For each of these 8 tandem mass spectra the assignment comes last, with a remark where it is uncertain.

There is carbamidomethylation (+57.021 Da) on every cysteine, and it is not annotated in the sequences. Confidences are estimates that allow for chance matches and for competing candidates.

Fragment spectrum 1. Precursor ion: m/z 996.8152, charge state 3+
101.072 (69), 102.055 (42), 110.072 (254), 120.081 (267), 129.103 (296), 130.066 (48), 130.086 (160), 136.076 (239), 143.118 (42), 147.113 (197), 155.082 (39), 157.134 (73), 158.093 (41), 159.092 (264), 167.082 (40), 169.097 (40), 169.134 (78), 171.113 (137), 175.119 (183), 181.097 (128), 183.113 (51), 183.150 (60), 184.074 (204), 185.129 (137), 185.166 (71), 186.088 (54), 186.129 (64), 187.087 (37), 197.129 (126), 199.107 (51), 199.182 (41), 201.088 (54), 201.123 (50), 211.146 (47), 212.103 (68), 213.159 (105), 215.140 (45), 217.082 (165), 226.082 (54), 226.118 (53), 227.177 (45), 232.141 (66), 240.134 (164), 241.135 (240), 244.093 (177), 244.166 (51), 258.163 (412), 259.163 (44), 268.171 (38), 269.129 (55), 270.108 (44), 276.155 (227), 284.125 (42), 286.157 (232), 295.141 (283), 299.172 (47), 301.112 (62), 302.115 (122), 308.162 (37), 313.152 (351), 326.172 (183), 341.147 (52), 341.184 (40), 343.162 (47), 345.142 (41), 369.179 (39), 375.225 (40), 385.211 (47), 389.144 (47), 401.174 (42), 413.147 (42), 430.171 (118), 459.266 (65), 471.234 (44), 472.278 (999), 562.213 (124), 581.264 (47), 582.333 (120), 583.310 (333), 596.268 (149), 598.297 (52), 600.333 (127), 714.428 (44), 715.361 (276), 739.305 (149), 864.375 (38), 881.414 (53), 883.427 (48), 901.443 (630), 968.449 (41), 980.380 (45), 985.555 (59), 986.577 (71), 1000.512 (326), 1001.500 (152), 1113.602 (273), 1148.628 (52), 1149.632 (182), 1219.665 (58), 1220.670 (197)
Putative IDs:
1. WVPTNPGEYDTTTDQGILVWDQPVEK - 0.90
Chemical formula: C135H198N32O45
Calculated mass: 2987.4189 Da
Precursor mass error: +1.6 ppm
Bonds covered: 12 of 25
Source protein: Phosphatidylethanolamine N-methyltransferase (chol-1, Q7SAJ6)
Residues: 771-796
Species: Neurospora crassa
Ion assignments: 101.072 = imm(Q); 102.055 = imm(E); 129.103 = y1-H2O; 130.066 = y2-NH3++; 130.086 = y1-NH3; 136.076 = imm(Y); 143.118 = int GI-CO; 147.113 = y1; 155.082 = int PG; 158.093 = int QG-CO; 159.092 = imm(W); 169.134 = int VP-CO; 171.113 = int GI; 181.097 = int PT-H2O; 185.166 = int LV-CO; 186.088 = int QG; 197.129 = int VP; 199.107 = int PT; 199.182 = int IL-CO; 212.103 = int NP; 213.159 = int LV; 217.082 = int DT; 226.118 = int QP; 227.177 = int IL; 244.093 = int DQ; 258.163 = a2; 276.155 = y2; 284.125 = int PGE; 286.157 = b2; 295.141 = int PTN-H2O; 299.172 = int QGI; 301.112 = int DQG; 302.115 = int WD; 308.162 = int PVE-H2O; 313.152 = int PTN; 326.172 = int PVE; 341.147 = int DQP; 345.142 = int TDQ; 375.225 = y3; 430.171 = int WDQ; 472.278 = y4; 562.213 = int PGEYD; 581.264 = b5-NH3; 582.333 = y5-H2O; 583.310 = y5-NH3; 596.268 = int PTNPGE; 598.297 = b5; 600.333 = y5; 715.361 = y6; 864.375 = b8-NH3; 881.414 = b8; 883.427 = y7-H2O; 901.443 = y7; 1000.512 = y8; 1113.602 = y9

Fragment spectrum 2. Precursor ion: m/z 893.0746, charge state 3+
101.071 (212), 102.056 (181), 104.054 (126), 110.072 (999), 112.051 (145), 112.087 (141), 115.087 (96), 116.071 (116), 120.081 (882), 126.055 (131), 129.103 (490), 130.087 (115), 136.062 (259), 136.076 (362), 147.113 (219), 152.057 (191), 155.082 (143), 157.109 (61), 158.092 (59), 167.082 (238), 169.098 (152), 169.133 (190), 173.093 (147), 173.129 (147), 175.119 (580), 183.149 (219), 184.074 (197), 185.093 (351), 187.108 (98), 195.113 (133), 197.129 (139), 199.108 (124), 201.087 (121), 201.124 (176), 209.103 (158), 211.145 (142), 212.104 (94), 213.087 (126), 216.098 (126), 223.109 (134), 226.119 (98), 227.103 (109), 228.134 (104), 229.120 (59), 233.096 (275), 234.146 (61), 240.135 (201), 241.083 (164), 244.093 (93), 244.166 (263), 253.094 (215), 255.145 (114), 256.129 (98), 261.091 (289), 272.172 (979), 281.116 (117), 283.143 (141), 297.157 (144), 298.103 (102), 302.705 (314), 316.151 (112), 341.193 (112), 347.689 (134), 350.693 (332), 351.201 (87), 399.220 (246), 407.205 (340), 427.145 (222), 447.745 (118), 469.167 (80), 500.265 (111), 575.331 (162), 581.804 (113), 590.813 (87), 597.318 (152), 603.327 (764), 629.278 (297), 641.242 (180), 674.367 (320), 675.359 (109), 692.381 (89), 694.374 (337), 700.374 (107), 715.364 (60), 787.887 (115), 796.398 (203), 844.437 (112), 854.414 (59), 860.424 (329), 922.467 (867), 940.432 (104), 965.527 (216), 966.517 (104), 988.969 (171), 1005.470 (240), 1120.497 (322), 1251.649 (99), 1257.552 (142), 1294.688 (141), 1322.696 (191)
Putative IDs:
1. SYRPVPPPAQSAAHDTDDYGIS[+79.9663]PR - 0.85
2. SYRPVPPPAQSAAHDT[+79.9663]DDYGISPR - 0.10
The doubt is over which residue is modified.
Chemical formula: C113H170N33O41P
Calculated mass: 2676.1970 Da
Precursor mass error: +1.9 ppm
Bonds covered: 12 of 23
Source protein: Actin cytoskeleton-regulatory complex protein SLA1 (NCU02978, V5IRG8)
Residues: 240-263
Species: Neurospora crassa
Ion assignments (top candidate): 101.071 = imm(Q); 110.072 = imm(H); 112.087 = imm(R-NH3); 136.076 = imm(Y); 157.109 = y1-H2O; 158.092 = y1-NH3; 175.119 = y1; 223.109 = a2; 233.096 = b2-H2O; 255.145 = y2-NH3; 272.172 = y2; 297.157 = int PAQ; 341.193 = y3-H3PO4; 350.693 = b6++; 399.220 = b7++; 407.205 = b3; 447.745 = b8++; 469.167 = int HDTD; 575.331 = a5; 581.804 = b11-H2O++; 590.813 = b11++; 603.327 = b5; 629.278 = y11-H3PO4++; 674.367 = y6-H3PO4; 700.374 = b6; 787.887 = b15++; 860.424 = parent-H3PO4+++; 940.432 = y18-H3PO4++; 965.527 = b9; 988.969 = y19-H3PO4++; 1005.470 = y9-H3PO4; 1120.497 = y10-H3PO4; 1251.649 = b12; 1257.552 = y11-H3PO4; 1294.688 = a13; 1322.696 = b13

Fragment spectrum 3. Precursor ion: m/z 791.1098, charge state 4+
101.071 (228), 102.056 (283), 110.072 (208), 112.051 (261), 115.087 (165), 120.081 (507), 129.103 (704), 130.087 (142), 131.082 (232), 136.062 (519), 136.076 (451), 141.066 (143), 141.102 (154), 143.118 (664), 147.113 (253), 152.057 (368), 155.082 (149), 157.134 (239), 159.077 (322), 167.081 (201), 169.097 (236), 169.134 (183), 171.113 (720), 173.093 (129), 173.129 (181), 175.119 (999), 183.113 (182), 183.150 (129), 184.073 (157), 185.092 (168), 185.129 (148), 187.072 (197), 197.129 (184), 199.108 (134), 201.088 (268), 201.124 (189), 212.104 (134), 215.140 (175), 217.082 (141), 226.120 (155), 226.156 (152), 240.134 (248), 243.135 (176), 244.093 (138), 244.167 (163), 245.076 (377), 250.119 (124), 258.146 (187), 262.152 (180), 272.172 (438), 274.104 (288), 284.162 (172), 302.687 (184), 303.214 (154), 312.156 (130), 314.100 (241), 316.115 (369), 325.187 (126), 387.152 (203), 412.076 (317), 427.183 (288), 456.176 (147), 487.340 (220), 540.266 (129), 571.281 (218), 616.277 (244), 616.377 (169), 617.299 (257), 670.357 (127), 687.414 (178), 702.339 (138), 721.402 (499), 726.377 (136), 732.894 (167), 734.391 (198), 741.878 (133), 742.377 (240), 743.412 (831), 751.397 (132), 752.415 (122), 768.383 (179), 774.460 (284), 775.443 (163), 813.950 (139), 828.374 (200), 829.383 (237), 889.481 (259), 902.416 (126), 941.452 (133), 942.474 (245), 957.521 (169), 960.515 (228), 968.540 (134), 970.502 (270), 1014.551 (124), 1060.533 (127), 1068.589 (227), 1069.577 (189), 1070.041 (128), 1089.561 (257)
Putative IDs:
1. VASADEAALES[+79.9663]PTES[+79.9663]VKQVEADSAEAIKR - 0.60
2. VASADEAALES[+79.9663]PT[+79.9663]ESVKQVEADSAEAIKR - 0.25
3. other - 0.15
The doubt is over which residue is modified.
Source protein: Uncharacterized protein (NCU02080, Q7SEY4)
Residues: 37-65
Species: Neurospora crassa
Ion assignments (top candidate): 101.071 = imm(Q); 102.056 = imm(E); 143.118 = a2; 171.113 = b2; 175.119 = y1; 240.134 = b3-H2O; 244.167 = y4++; 258.146 = b3; 274.104 = int SAD; 303.214 = y2; 316.115 = int ADE; 387.152 = int ADEA; 487.340 = y4; 616.377 = y5; 687.414 = y6; 774.460 = y7; 889.481 = y8; 960.515 = y9; 970.502 = y18-H3PO4++; 1089.561 = y10

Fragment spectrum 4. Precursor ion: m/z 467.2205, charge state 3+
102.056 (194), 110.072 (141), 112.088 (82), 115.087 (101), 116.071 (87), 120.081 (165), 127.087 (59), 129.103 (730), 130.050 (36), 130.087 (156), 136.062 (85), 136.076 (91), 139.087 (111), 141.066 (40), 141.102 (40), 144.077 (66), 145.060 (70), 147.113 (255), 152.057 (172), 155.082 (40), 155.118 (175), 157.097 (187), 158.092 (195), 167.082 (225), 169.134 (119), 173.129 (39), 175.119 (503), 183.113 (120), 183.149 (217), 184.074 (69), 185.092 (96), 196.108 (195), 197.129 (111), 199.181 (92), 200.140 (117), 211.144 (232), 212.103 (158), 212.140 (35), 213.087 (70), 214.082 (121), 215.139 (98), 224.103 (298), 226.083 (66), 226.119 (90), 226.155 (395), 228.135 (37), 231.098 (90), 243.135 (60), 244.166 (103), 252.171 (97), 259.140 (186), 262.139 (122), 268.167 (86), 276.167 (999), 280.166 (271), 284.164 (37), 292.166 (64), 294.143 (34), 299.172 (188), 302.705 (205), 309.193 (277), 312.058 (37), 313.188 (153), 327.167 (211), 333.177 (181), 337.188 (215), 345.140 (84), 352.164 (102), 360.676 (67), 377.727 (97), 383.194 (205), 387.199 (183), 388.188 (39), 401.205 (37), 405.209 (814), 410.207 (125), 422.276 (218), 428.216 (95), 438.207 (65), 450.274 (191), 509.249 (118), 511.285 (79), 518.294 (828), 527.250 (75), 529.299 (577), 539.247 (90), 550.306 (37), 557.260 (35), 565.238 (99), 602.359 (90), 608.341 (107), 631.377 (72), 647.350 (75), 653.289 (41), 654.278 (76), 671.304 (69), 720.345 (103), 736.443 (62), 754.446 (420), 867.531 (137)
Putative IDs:
1. SGS[+79.9663]ITENIIETR - 0.80
2. SGSIT[+79.9663]ENIIETR - 0.10
3. S[+79.9663]GSITENIIETR - 0.05
The doubt is over which residue is modified.
Source protein: DUF21 and CBS domain-containing protein (NCU04814, Q7S6M1)
Residues: 674-685
Species: Neurospora crassa
Ion assignments (top candidate): 102.056 = imm(E); 112.088 = imm(R-NH3); 145.060 = b2; 158.092 = y1-NH3; 175.119 = y1; 214.082 = b3-H3PO4; 259.140 = y2-NH3; 276.167 = y2; 312.058 = b3; 327.167 = b4-H3PO4; 345.140 = int TEN; 387.199 = y3-H2O; 388.188 = y3-NH3; 405.209 = y3; 428.216 = b5-H3PO4; 438.207 = y11+++; 518.294 = y4; 557.260 = b6-H3PO4; 631.377 = y5; 671.304 = b7-H3PO4

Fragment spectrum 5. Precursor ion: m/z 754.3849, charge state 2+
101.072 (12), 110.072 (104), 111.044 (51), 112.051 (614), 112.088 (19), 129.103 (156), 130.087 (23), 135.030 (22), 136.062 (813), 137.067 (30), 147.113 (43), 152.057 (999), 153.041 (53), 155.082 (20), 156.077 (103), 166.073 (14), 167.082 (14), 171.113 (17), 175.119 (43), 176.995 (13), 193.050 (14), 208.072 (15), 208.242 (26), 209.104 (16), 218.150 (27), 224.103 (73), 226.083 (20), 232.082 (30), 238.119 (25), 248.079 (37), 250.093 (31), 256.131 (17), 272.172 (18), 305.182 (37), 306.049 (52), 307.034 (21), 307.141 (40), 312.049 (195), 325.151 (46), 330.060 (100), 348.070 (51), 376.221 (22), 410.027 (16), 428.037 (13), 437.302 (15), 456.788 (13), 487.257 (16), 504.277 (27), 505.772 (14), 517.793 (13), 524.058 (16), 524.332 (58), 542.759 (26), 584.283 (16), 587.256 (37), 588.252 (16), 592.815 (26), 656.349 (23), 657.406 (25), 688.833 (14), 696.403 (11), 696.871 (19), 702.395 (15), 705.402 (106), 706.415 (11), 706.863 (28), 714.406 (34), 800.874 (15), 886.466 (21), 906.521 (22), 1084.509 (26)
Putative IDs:
1. RAKVS[+79.9663]PVADQASAK - 0.90
Chemical formula: C60H107N20O23P
Calculated mass: 1506.7556 Da
Precursor mass error: -0.2 ppm
Bonds covered: 6 of 13
Source protein: Bromodomain protein-3 (bdp-3, V5IPQ4)
Residues: 380-393
Species: Neurospora crassa
Ion assignments: 101.072 = imm(Q); 112.088 = imm(R-NH3); 129.103 = y1-H2O; 130.087 = y1-NH3; 147.113 = y1; 218.150 = y2; 305.182 = y3; 376.221 = y4; 437.302 = b4-H2O; 487.257 = y5-NH3; 504.277 = y5; 517.793 = b10-H3PO4++; 524.332 = b5-H3PO4; 705.402 = parent-H3PO4++; 886.466 = y9; 906.521 = b9-H3PO4

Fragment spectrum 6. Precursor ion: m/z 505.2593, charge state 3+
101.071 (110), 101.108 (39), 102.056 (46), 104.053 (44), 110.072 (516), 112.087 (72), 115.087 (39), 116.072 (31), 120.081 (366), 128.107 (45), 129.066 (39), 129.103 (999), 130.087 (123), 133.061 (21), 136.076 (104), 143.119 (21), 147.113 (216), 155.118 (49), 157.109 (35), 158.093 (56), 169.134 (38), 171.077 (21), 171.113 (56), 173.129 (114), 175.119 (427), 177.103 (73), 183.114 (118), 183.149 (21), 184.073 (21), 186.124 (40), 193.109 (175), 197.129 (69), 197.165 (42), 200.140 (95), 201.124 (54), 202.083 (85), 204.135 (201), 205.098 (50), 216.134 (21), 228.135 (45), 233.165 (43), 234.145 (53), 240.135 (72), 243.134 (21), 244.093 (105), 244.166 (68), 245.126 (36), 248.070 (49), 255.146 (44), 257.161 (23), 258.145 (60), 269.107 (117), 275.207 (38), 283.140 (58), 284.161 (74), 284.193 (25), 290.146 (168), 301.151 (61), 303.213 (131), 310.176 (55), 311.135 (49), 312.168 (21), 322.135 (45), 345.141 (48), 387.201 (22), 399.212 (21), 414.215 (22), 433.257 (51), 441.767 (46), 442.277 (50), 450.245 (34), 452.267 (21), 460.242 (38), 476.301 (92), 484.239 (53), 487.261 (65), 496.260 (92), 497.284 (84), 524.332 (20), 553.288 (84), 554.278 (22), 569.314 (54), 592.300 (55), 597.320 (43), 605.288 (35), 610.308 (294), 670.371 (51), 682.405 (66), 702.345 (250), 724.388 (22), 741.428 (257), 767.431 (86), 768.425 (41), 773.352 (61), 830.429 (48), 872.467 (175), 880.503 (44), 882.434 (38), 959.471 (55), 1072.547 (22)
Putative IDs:
1. QVGFASSNIGGPSHR - 0.75
2. other - 0.25
Ion assignments: 101.071 = a1; 110.072 = imm(H); 112.087 = imm(R-NH3); 120.081 = imm(F); 157.109 = y1-H2O; 158.093 = y1-NH3; 175.119 = y1; 200.140 = a2; 228.135 = b2; 257.161 = a3; 399.212 = y3; 414.215 = b4-H2O; 496.260 = y4; 553.288 = y5; 592.300 = y6-H2O; 610.308 = y6; 773.352 = b8-H2O

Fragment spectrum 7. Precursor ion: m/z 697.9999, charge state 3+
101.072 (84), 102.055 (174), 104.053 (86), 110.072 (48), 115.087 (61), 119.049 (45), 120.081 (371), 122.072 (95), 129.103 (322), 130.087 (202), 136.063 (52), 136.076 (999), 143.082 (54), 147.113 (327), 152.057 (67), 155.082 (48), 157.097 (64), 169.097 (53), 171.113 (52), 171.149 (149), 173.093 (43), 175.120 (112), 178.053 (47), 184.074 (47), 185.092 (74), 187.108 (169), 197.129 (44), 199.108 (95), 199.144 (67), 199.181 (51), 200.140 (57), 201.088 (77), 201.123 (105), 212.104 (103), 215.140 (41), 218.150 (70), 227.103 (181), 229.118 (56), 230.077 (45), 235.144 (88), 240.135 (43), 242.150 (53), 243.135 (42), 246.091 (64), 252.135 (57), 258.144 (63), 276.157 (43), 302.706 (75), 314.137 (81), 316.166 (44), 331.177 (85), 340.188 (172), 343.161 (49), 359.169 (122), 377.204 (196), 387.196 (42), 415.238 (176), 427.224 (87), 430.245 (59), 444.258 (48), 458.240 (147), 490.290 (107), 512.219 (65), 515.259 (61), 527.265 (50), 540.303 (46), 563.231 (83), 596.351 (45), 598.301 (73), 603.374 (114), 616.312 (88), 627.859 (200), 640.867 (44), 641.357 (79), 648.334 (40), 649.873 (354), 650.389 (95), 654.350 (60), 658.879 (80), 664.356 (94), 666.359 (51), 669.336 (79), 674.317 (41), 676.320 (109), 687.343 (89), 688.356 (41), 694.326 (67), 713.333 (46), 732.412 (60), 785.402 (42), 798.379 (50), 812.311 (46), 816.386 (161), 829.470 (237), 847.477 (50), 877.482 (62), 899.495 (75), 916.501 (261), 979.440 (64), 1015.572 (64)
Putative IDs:
1. AAS[+79.9663]FVGTAEYVSPELLTEK - 0.90
Chemical formula: C91H143N20O34P
Calculated mass: 2090.9813 Da
Precursor mass error: -1.6 ppm
Bonds covered: 10 of 18
Source protein: non-specific serine/threonine protein kinase (stk-23, Q1K4T2)
Residues: 476-494
Species: Neurospora crassa
Ion assignments: 102.055 = imm(E); 115.087 = a2; 120.081 = imm(F); 129.103 = y1-H2O; 130.087 = y1-NH3; 136.076 = imm(Y); 143.082 = b2; 147.113 = y1; 155.082 = int TA-H2O; 157.097 = int VG; 169.097 = int VS-H2O; 173.093 = int TA; 185.092 = int SP; 187.108 = int VS; 197.129 = int LT-H2O; 199.108 = int PE-CO; 201.088 = int AE; 212.104 = b3-H3PO4; 215.140 = int LT; 227.103 = int PE; 243.135 = int EL; 258.144 = y2-H2O; 276.157 = y2; 314.137 = int SPE; 340.188 = int PEL; 359.169 = b4-H3PO4; 377.204 = y3; 415.238 = y7++; 458.240 = b5-H3PO4; 490.290 = y4; 515.259 = b6-H3PO4; 603.374 = y5; 616.312 = b7-H3PO4; 687.343 = b8-H3PO4; 732.412 = y6; 816.386 = b9-H3PO4; 829.470 = y7; 916.501 = y8; 1015.572 = y9

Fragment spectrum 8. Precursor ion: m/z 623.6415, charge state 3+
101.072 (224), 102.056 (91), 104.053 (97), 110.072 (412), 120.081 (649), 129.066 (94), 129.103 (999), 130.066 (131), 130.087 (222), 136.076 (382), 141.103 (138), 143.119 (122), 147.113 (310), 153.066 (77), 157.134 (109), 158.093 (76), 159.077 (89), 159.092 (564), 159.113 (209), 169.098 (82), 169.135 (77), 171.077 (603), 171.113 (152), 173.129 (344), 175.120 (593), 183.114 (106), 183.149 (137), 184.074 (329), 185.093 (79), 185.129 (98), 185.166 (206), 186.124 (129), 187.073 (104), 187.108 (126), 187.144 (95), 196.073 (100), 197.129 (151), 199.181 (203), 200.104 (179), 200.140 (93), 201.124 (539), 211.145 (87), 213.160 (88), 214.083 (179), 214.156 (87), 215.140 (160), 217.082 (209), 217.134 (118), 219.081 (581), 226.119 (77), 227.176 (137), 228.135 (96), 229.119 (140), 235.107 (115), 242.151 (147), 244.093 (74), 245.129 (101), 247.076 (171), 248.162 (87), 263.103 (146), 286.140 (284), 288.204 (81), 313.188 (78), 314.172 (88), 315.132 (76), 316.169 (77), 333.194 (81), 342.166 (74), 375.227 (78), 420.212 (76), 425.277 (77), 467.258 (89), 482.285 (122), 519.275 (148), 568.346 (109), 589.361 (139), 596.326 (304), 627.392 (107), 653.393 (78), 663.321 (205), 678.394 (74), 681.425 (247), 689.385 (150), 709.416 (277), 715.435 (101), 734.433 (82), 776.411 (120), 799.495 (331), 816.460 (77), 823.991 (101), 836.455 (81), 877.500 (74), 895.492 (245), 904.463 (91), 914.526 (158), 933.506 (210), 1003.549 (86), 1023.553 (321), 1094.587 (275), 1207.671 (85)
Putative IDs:
1. DMTDAQLAGAWLNGHIR - 0.99
Chemical formula: C80H125N25O25S
Calculated mass: 1867.8999 Da
Precursor mass error: +1.5 ppm
Bonds covered: 10 of 16
Source protein: Post-SET domain-containing protein (NCU08475, F5HDV7)
Residues: 141-157
Species: Neurospora crassa
Ion assignments: 101.072 = imm(Q); 104.053 = imm(M); 110.072 = imm(H); 158.093 = y1-NH3; 159.092 = imm(W); 175.120 = y1; 200.104 = int AGA; 219.081 = a2; 242.151 = int LAG; 247.076 = b2; 288.204 = y2; 313.188 = int AQL; 315.132 = int DAQ; 482.285 = y4; 596.326 = y5; 709.416 = y6; 895.492 = y7; 1023.553 = y9; 1094.587 = y10; 1207.671 = y11

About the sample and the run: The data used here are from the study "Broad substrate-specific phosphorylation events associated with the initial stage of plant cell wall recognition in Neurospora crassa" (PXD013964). This one is from Neurospora crassa. The proteins had been digested by trypsin. Data were collected on Q Exactive.